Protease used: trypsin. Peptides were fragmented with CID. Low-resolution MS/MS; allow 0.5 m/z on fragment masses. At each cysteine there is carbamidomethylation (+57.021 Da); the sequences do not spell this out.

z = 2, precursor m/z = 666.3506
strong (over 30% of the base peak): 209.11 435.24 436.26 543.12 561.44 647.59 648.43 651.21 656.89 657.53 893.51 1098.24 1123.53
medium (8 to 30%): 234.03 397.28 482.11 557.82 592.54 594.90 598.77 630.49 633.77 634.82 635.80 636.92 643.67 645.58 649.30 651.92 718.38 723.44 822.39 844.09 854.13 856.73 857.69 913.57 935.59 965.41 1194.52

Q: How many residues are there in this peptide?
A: 12 residues in total.

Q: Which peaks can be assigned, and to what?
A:
y2 +SK	234.03
y3 +Y	397.28
y10	1123.53
y11 +A	1194.52
b2 +HA	209.11
b5 +GSE	482.11
b7 +LQ	723.44
b8 +V	822.39
b9 +L	935.59
precursor-H2O^2	657.53

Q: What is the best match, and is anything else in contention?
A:
  HAGSELQVLYSK: 99%

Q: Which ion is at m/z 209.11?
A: What appears at m/z 209.11 is b2, namely the first 2 residues (HA), charge 1+.

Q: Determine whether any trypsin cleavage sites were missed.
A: Missed cleavages: none.

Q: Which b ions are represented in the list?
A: b2, b5, b7, b8 and b9.